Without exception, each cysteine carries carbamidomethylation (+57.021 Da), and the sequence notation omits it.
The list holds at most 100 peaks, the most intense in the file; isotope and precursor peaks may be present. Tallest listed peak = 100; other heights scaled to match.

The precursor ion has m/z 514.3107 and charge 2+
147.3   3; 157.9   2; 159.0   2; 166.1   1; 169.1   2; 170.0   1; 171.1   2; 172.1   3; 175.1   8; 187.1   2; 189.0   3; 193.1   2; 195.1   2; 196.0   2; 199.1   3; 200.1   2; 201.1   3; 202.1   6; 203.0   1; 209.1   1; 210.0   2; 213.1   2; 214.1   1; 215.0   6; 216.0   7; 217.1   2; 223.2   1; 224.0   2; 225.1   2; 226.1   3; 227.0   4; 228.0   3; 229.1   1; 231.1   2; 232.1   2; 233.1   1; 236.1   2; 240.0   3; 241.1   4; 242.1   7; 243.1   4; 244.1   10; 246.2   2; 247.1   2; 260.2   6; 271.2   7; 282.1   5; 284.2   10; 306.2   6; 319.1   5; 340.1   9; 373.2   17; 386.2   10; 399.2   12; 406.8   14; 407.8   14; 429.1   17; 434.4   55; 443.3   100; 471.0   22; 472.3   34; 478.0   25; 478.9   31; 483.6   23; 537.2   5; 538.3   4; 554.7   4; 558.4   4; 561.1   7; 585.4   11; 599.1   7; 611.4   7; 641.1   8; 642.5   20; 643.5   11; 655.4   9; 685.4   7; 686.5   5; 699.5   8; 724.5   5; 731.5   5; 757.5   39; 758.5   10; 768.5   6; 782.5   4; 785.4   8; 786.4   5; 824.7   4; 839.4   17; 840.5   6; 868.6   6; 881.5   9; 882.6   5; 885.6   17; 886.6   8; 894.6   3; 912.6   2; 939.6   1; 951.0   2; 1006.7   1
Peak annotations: 443.3 is y8²⁺ or b5, 434.4 is y8-H2O²⁺, 757.5 is y7, 472.3 is y4, 478.9 is y9²⁺, 642.5 is y6, 885.6 is y8, 373.2 is y3, 585.4 is y5, 643.5 is y6 M+1, 386.2 is b4, 758.5 is y7 M+1, 655.4 is b7, 881.5 is b9, 886.6 is y8 M+1, 242.1 is y2-H2O, 271.2 is b3, 868.6 is y8-NH3, 260.2 is y2, 768.5 is b8, 882.6 is b9 M+1, 147.3 is y1
Matches:
#1 AAQDGIVLLK, probability 0.99
PTMs: none
Chemical formula: C46H82N12O14
Share of listed intensity explained: 51%
Cleavages seen: 9 of 9
Neutral mass: 1026.607 Da

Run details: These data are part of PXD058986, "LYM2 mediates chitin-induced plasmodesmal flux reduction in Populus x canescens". The sample comes from Populus tremula x Populus alba. Conditions of this sample: strain: INRA 717-1B4; material: leaf; extract: chitin bead affinity pull-down, SDS-PAGE gel slice in-gel tryptic digest. The digesting enzyme was trypsin. Measured on LTQ Orbitrap Velos. Low-resolution MS/MS; allow 0.5 m/z on fragment masses.